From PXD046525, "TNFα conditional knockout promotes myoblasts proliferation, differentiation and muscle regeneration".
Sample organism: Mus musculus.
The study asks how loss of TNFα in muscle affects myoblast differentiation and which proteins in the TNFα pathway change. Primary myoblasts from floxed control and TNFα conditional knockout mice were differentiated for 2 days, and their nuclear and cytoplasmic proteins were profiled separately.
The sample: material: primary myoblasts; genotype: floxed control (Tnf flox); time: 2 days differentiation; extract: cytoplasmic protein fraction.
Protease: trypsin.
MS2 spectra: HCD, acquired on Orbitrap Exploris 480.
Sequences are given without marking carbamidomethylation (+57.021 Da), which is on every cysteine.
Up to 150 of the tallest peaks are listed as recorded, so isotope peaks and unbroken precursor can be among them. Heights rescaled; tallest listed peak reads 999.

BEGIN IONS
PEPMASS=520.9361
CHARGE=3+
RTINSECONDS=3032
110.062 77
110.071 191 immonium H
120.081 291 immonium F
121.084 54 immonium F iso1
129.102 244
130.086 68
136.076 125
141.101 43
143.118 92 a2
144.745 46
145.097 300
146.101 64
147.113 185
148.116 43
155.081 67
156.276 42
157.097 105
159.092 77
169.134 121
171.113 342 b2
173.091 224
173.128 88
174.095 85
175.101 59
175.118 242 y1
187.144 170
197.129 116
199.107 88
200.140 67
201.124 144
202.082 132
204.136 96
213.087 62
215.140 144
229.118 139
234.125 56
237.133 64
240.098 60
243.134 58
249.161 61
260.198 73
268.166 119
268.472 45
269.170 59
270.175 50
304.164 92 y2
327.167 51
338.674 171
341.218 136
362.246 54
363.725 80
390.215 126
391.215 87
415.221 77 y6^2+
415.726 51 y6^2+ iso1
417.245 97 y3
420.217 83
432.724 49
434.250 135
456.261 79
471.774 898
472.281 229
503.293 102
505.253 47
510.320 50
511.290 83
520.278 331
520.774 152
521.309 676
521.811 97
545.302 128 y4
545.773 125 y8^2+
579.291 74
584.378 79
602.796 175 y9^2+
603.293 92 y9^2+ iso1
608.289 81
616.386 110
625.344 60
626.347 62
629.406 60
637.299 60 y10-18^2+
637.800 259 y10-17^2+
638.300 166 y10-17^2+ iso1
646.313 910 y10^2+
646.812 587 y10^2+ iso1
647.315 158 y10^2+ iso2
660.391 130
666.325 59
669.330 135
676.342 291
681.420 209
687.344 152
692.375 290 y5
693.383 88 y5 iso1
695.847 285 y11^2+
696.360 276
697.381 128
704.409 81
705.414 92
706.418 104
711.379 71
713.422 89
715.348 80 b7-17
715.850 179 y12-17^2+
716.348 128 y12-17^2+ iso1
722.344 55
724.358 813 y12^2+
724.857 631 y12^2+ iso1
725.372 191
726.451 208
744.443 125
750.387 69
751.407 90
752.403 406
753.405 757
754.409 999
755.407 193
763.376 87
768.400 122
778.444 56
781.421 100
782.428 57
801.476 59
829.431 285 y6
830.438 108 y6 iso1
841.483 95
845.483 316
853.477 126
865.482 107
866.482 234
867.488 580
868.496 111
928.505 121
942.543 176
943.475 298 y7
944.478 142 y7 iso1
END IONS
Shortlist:
- LGVSNFNHFQIER [0.99]
PTMs: none; Chemical formula: C70H105N21O20; Theoretical neutral mass: 1559.7845 Da; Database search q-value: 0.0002; Precursor neutral mass: 1559.786 Da; Termini: one end was not made by the enzyme; Order taken from the database: none